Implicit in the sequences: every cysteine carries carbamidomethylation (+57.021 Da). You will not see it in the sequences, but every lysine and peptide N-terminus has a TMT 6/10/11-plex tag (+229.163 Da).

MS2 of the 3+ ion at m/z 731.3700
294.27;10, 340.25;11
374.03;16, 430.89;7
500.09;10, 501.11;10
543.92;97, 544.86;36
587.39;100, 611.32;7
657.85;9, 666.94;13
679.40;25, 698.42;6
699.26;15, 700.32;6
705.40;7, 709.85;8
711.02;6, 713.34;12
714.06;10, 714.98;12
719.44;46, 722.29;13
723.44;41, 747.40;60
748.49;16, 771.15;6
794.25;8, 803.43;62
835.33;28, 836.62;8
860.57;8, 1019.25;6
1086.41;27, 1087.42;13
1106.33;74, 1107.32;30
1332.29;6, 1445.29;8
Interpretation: SETSSNPSSPEICPNK, 90%
Mods: only the fixed ones
Chemical formula: C85[13C]8H152N22[15N]2O34S
Calculated mass: 2191.0833 Da
Precursor error: +2.2 ppm
Explained intensity: 73%
Bonds covered: 6 of 15
Residues whose order the peaks leave open: S1-N6, P7-S8, P10-E11, P14-K16
Ions assigned:
y(3)²⁺	294.27
y(4)²⁺	374.03
y(5)²⁺	430.89
y(7)²⁺	543.92
y(3) or y(8)²⁺	587.39
b(11)-H2O²⁺	657.85
b(11)²⁺	666.94
y(10)²⁺	679.40
b(12)²⁺	723.44
y(4)	747.40
y(4) 13C	748.49
b(13)-H2O²⁺	794.25
b(13)²⁺	803.43
b(6)	835.33
y(5)	860.57
b(8)	1019.25
y(7)	1086.41
y(7) 13C	1087.42
b(9)	1106.33
b(9) 13C	1107.32

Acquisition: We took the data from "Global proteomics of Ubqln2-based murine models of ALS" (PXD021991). Species in the dataset: Homo sapiens and Mus musculus. The sample: material: hippocampus; tmt channels: Ubqln2 knockout and wild type littermates mixed; method: TMT10-plex SPS-MS3, Orbitrap Fusion; fraction: 9. For digestion, trypsin was used. Fragmentation method: CID. Expect fragment mass errors of up to 0.5 m/z.